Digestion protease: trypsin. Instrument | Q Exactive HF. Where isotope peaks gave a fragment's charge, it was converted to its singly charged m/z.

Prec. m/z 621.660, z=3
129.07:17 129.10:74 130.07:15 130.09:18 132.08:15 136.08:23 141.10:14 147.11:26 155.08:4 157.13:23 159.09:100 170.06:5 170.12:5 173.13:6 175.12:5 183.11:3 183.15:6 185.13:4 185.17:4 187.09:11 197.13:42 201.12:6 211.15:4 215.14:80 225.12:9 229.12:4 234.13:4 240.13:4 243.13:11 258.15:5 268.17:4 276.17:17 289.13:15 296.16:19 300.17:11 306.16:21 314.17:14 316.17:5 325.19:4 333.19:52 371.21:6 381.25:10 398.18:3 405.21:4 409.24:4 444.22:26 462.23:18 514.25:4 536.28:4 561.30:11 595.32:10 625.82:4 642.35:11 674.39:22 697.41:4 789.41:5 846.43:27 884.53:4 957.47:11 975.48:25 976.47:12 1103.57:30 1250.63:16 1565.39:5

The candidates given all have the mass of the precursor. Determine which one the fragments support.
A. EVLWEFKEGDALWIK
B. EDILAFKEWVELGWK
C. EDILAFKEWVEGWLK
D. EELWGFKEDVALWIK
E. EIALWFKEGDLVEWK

Result: E, EIALWFKEGDLVEWK. Counting the matched b and y ions gives 2 for A, 2 for B, 1 for C, 1 for D and 13 for E.

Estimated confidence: very strong, 99%
Interpreted peaks: 147.11 y1, 333.19 y2, 462.23 y3, 561.30 y4, 674.39 y5, 789.41 y6, 846.43 y7, 975.48 y8, 1103.57 y9, 1250.63 y10, 625.82 y10++, 243.13 b2, 314.17 b3, 129.10 y1-H2O, 130.09 y1-NH3, 316.17 y2-NH3, 444.22 y3-H2O, 957.47 y8-H2O, 225.12 b2-H2O, 296.16 b3-H2O, 409.24 b4-H2O, 595.32 b5-H2O, 215.14 a2, 157.13 internal-IA-CO, 185.13 internal-IA, 201.12 internal-DL-CO, 229.12 internal-DL, 240.13 internal-KE-H2O, 258.15 internal-KE, 276.17 internal-FK, 300.17 internal-LW, 371.21 internal-ALW, 405.21 internal-FKE, 159.09 imm. W